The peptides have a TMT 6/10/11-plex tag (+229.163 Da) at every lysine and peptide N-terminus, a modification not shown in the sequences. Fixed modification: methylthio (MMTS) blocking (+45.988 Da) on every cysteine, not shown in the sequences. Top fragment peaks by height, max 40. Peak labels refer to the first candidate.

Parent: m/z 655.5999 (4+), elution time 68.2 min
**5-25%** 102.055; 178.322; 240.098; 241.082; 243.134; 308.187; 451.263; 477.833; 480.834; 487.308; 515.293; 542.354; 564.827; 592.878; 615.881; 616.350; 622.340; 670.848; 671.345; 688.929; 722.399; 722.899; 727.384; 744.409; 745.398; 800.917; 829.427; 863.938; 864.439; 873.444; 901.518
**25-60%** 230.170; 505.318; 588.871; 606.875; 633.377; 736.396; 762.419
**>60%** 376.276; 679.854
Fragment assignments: no ion series assigned
Rank 1: no peptide assigned
Precursor neutral mass: 2618.370 Da

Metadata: Sample source (organism): Mus musculus. Sample conditions: strain: C57BL/6J; material: quadriceps muscle; extract: TiO2 phosphopeptide enrichment (acetyl-lysine flow-through); sex: male; mixed groups: young, aged, aged + Corylin, pooled reference. The enzyme used for digestion was trypsin. Mass spectrometer: Orbitrap Fusion Lumos.